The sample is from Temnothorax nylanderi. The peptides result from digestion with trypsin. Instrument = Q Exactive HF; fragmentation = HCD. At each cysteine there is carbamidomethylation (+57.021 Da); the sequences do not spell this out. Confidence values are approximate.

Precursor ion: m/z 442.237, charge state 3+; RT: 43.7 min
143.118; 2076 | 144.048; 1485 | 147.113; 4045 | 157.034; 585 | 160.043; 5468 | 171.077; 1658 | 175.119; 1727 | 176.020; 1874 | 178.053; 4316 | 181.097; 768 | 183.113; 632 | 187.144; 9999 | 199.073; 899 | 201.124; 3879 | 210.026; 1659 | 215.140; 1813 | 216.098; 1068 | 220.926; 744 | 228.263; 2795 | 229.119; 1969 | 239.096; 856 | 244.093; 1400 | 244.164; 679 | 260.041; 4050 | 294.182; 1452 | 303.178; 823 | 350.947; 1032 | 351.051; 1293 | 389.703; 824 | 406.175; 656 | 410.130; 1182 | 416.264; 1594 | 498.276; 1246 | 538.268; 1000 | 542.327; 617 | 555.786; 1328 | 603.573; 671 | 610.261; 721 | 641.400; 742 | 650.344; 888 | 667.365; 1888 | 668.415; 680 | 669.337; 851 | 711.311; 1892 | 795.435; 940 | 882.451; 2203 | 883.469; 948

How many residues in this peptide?
11 amino acid residues.

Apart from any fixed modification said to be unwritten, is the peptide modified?
None to report.

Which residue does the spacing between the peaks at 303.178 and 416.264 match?
The match is leucine or isoleucine (L/I): gap 113.086, residue mass 113.084.

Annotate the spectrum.
y1+	175.119
y2+	303.178
y3+	416.264
y5+	667.365
y6+	795.435
y7+	882.451
y8++	498.276
y9++	555.786
b2+	215.140
y5-NH3+	650.344
y6-NH3++	389.703
a2+	187.144

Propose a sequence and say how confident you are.
TLDLSQNHLQR
Probability: 99%

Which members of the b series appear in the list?
b2.

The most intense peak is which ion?
m/z 187.144 is labelled a2+, which refers to the first 2 residues (TL), charge 1+, minus CO.

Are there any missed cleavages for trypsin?
Zero missed sites.